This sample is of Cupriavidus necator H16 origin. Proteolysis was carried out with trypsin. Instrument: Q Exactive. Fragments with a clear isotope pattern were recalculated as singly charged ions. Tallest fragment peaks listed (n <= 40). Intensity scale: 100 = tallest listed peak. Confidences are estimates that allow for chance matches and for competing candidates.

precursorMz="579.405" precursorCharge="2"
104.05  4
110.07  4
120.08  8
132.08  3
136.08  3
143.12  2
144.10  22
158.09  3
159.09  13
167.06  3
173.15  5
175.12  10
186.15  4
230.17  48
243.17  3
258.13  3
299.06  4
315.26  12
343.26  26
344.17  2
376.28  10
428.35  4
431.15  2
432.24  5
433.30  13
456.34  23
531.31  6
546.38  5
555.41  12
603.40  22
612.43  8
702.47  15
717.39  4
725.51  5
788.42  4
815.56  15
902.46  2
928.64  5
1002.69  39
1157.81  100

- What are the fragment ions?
  * 230.17 = cleaved tag
* 315.26 = a1
* 343.26 = b1
* 376.28 = y1
* 428.35 = a2
* 433.30 = y2
* 456.34 = b2
* 546.38 = y3
* 555.41 = b3
* 603.40 = y4
* 612.43 = b4
* 702.47 = y5
* 725.51 = b5
* 815.56 = y6
* 1157.81 = precursor

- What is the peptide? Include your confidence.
  (tmt)-LLVGLGK(tmt), highly likely

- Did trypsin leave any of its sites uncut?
  None present.

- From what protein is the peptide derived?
  Probable cytosol aminopeptidase (pepA, Q0K7F5), residues 82 to 88.